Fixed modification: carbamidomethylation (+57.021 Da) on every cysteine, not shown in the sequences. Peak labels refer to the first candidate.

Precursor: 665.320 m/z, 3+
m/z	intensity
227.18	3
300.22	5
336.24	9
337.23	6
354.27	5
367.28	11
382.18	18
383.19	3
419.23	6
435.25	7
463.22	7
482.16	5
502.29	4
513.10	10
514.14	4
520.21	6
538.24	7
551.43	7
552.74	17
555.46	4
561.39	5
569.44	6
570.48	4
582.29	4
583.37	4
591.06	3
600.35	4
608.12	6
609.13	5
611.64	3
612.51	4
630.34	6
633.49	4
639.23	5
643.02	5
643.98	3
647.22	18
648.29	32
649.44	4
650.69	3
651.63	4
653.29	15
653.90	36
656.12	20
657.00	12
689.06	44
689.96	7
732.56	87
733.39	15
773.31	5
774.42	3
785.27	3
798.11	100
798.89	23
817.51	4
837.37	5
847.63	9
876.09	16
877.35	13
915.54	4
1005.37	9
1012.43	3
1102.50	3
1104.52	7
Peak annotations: 798.11 [y14++], 732.56 [y13++], 689.06 [y12++], 382.18 [b4-H2O], 647.22 [a7], 876.09 [y16++], 513.10 [b5-H2O], 847.63 [y15++], 1012.43 [y8]
Leading candidate: ENGVMSGPPLSEHNLEQR
Posterior probability: 0.90
Modified residues: none | Monoisotopic mass: 1992.9323 Da | Intensity explained: 42% | Bonds covered: 6 of 17 | Neutral mass: 1992.938 Da | Order not shown by the fragments: E1-N2, G7-L10, S11-R18

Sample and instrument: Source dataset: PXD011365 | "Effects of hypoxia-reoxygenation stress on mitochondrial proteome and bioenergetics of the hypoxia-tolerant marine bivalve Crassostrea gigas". Biological source: Magallana gigas. Recorded for this sample: material: gill mitochondria; extract: phosphoprotein-enriched mitochondrial proteins. Peptides were generated by digestion with trypsin. MS2 resolution: low (0.5 m/z tolerance).